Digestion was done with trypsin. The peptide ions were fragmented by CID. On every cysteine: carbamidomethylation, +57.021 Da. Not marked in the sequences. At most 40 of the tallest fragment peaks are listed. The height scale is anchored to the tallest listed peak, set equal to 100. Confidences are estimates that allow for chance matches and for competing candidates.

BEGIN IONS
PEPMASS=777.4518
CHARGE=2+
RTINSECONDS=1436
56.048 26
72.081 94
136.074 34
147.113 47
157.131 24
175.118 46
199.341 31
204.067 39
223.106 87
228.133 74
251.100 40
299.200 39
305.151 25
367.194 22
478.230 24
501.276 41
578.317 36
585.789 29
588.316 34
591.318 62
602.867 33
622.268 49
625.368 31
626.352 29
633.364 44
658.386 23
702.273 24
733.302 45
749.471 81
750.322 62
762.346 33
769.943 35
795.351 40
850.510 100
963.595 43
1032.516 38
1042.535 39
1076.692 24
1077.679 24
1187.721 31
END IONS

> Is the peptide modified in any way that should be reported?
Modifications to report: none.

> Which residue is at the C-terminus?
Lysine (K)

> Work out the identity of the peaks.
850.510 y8, 72.081 imm(V), 223.106 a2, 749.471 y7, 228.133 int(VQ), 591.318 b5, 147.113 y1, 963.595 y9, 251.100 b2, 136.074 imm(Y), 602.867 y11^2, 1187.721 y11-17, 1076.692 y10, 478.230 b4

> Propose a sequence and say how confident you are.
YSVQLLTPAHLLAK
Confidence in the match: confident, 99%
Also possible: none found

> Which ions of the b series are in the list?
b2, b4 and b5.

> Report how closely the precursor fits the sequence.
Against the calculated m/z of 777.4561, the error is -5.6 ppm.

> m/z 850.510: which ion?
For m/z 850.510, the assignment is y8: the last 8 residues (TPAHLLAK), charge 1+.